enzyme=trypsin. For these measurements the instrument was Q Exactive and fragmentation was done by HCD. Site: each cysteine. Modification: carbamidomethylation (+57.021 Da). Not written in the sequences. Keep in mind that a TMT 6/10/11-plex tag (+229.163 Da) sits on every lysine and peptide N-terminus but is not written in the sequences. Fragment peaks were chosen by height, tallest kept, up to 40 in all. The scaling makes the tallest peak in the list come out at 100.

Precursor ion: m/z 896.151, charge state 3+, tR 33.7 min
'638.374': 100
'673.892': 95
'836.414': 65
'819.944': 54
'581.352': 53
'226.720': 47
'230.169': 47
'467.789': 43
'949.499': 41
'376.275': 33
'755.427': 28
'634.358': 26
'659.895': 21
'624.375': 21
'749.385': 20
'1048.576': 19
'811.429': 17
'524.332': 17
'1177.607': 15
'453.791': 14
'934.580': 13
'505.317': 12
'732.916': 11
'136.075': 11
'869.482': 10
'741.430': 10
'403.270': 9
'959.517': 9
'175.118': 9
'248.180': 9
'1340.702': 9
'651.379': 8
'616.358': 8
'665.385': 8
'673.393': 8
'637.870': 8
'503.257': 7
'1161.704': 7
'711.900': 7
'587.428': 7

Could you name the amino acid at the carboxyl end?
Lysine [K].

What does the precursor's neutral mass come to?
With 1.00728 as the proton mass, (m/z − 1.00728) × 3 = 2685.431 Da.

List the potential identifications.
KFAEINNAYEVLSDEEK - almost certain, 99%

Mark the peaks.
{"imm Y": 136.075, "cleaved tag": 230.169, "y1": 376.275, "b3^2": 403.270, "b4^2": 467.789, "y2": 505.317, "b5^2": 524.332, "b6^2": 581.352, "b1": 587.428, "y3": 634.358, "b7^2": 638.374, "b8-17^2": 665.385, "b8^2": 673.892, "y4": 749.385, "b9^2": 755.427, "b10-17^2": 811.429, "b10^2": 819.944, "y5": 836.414, "b11^2": 869.482, "b4": 934.580, "y6": 949.499, "y7": 1048.576, "b6": 1161.704, "y8": 1177.607}